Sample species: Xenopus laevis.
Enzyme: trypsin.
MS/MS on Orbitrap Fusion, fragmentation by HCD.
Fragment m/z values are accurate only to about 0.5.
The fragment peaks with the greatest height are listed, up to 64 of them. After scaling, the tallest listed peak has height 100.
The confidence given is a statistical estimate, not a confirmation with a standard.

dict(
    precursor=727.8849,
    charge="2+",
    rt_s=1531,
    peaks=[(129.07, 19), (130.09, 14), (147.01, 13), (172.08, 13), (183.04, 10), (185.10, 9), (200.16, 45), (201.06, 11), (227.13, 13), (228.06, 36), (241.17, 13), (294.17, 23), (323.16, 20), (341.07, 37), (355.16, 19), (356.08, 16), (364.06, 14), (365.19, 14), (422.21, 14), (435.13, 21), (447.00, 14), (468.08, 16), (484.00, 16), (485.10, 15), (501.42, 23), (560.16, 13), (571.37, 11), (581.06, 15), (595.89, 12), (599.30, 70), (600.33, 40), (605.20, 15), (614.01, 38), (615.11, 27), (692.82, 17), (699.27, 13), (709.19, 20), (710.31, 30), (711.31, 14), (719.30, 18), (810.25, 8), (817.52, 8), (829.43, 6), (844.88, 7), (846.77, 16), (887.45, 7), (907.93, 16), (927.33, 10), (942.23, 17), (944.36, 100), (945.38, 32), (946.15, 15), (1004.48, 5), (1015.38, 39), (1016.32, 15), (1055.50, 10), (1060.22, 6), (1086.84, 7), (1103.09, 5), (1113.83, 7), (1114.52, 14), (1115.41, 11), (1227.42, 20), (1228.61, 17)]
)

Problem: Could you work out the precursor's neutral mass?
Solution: 1453.755 Da, the result of (m/z minus 1.00728) times 2.

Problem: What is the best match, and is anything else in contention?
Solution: QVLVAPGNAGTAGDGK (confidence 95%)

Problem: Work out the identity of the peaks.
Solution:
147.01 y1
447.00 y5
605.20 y7
944.36 y11
1015.38 y12
1114.52 y13
1227.42 y14
614.01 y14++
228.06 b2
341.07 b3
129.07 y1-H2O
829.43 y10-H2O
927.33 y11-NH3
323.16 b3-H2O
422.21 b4-H2O
200.16 a2
945.38 y11 isotope
1016.32 y12 isotope
1115.41 y13 isotope
1228.61 y14 isotope